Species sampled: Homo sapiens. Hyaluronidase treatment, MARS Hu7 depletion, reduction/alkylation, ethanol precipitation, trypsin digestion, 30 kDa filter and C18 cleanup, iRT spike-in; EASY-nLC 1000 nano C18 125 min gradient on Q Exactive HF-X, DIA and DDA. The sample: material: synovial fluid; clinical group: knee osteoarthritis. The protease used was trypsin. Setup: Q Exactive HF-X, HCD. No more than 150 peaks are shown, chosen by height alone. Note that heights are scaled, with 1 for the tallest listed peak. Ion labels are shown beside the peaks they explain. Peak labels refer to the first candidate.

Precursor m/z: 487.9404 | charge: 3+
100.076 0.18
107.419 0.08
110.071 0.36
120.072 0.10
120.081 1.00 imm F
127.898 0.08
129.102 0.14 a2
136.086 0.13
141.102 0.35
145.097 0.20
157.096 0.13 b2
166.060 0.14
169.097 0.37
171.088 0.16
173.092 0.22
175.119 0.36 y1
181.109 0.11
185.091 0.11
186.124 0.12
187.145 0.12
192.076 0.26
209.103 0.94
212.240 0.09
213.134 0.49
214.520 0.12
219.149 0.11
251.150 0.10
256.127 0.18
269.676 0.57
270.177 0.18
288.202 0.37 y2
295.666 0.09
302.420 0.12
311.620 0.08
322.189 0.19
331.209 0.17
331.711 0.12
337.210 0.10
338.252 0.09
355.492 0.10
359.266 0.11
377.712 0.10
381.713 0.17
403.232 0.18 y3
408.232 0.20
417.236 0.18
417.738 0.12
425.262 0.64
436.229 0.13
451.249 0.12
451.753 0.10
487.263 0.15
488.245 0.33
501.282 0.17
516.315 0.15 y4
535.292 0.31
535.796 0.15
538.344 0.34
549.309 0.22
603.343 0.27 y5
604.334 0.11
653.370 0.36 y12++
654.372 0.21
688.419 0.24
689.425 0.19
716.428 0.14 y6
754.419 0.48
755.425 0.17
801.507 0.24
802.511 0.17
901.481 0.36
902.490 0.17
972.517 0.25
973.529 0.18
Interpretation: GVSAFGQVISLDLR
Assignment confidence: firm
Close rivals: nothing close
Theoretical neutral mass: 1460.7987 Da | Precursor error: +0.4 ppm | Share of listed intensity explained: 19% | Cleavages seen: 7 of 13 | Protein's organism: Homo sapiens | Measured neutral mass: 1460.799 Da | Residues whose order the peaks leave open: G1-V2, S3-V8